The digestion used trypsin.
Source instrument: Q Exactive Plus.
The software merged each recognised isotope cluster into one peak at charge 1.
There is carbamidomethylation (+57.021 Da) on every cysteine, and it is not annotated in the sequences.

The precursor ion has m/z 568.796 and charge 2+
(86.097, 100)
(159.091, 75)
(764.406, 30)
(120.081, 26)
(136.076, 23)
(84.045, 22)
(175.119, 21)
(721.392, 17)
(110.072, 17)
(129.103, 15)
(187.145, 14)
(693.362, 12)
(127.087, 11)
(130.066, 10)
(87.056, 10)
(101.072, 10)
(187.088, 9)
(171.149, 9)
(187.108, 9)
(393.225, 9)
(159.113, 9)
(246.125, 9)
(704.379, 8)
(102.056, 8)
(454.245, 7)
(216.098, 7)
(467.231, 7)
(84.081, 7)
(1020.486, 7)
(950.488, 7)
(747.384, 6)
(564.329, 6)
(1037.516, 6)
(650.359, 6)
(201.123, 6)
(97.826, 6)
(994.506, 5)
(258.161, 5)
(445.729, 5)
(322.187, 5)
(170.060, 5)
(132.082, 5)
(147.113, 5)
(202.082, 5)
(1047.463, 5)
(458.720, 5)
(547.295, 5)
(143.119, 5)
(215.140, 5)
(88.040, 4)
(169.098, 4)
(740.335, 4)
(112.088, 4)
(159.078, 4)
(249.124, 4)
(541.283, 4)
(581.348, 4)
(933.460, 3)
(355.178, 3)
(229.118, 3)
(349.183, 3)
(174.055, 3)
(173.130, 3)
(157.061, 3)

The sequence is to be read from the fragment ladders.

For precursor m/z 568.796 and charge 2+: neutral mass 1135.577 Da.

y series, C-terminal end first, starting from the mass of water plus a proton (19.018):
y1 175.119: +156.101 = R
y2 322.187: +147.068 = F
y3 393.225: +71.038 = A
y4 564.329: +171.104 = K(+43.01)
y5 693.362: +129.033 = E
y6 764.406: +71.044 = A
y7 950.488: +186.082 = W
y8 1037.516: +87.028 = S
From the end of the y ladder to the whole peptide (MH+): 99.07 = V

So the match is VSWAEK[Carbamyl]AFR, and its mass works out to 1135.577 Da.

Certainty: 0.90
Peak assignments:
175.119  y1
322.187  y2
393.225  y3
564.329  y4
693.362  y5
764.406  y6
950.488  y7
1037.516  y8
187.108  b2
547.295  y4-NH3
747.384  y6-NH3
933.460  y7-NH3
467.231  y7-NH3++
1020.486  y8-NH3
169.098  b2-H2O
355.178  b3-H2O
159.113  a2
84.045  immonium E-H2O
102.056  immonium E
112.088  immonium R-NH3
120.081  immonium F
159.091  immonium W